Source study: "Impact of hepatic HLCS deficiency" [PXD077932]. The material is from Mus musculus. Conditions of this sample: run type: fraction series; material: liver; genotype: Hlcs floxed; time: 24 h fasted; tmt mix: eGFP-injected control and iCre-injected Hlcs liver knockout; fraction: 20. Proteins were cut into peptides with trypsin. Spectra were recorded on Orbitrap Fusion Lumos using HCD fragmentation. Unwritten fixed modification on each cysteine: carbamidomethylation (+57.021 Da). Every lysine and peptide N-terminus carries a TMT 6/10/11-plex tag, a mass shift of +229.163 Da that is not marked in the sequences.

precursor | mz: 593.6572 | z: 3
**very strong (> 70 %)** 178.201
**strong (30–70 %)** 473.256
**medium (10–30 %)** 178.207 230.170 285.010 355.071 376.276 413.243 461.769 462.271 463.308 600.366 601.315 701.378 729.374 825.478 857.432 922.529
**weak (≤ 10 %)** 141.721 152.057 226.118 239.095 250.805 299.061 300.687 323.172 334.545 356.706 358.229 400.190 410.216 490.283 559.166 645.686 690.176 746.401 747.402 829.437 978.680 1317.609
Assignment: GADQQQPPQHSK (near certain, 99%)
PTMs: only the fixed ones
Theoretical neutral mass: 1777.9477 Da
Precursor mass error: +1.2 ppm
Backbone bonds with an ion: 9 of 11
Protein: Roquin-1 (Rc3h1, Q4VGL6)
Protein positions: 402-413
Organism: Mus musculus
Observed mass: 1777.950 Da
Fragment assignments:
226.118 → int(QP)
230.170 → cleaved tag
300.687 → y3^2
323.172 → int(QPP)
358.229 → b2
376.276 → y1
413.243 → y5^2
461.769 → y6^2
463.308 → y2
473.256 → b3
600.366 → y3
601.315 → b4
701.378 → a5
729.374 → b5
825.478 → y5
829.437 → a6
857.432 → b6
922.529 → y6